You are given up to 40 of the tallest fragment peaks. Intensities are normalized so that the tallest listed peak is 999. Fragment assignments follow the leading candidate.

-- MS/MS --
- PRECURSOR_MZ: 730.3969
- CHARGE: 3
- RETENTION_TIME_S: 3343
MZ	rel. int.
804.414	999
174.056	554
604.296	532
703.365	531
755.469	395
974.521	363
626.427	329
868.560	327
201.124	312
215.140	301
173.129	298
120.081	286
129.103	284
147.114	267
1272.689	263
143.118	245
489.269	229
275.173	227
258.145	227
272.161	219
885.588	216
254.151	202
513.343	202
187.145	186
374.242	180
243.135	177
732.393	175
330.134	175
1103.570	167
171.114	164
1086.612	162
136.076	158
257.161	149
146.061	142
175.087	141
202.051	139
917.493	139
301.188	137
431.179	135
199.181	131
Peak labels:
y7	804.41
y5	604.30
y6	703.37
b7	755.47
y9	974.52
b6	626.43
b8	868.56
int(TV)	201.12
int(LT)	215.14
int(TV-CO)	173.13
y1-H2O	129.10
y1	147.11
b11	1272.69
int(GL-CO)	143.12
y4	489.27
y2	275.17
y2-NH3	258.15
int(GLT)	272.16
int(GLT-H2O)	254.15
b5	513.34
int(LT-CO)	187.15
y3	374.24
int(IE)	243.14
int(VDD)	330.13
y10	1103.57
int(GL)	171.11
y2-H2O	257.16
y8	917.49
int(TVDD)	431.18
Sequence: KGLTLIELW(diox)EGLTVDDVQK
Probability: 0.90
Calculated monoisotopic mass: 2188.1627 Da; Precursor mass error: +2.8 ppm; Bonds covered: 14 of 18; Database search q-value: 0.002; From protein: Succinyl-CoA:3-ketoacid coenzyme A transferase 1, mitochondrial (OXCT1, P55809); Protein's organism: Homo sapiens; Measured neutral mass: 2188.169 Da

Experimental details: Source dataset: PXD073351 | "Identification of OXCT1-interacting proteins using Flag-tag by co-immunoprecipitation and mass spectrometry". Sample source (organism): Homo sapiens. Recorded for this sample: strain: Huh7; material: cells; extract: Flag immunoprecipitate, in-gel trypsin digest. Proteolytic enzyme: trypsin. Data were collected with HCD fragmentation on Q Exactive HF-X.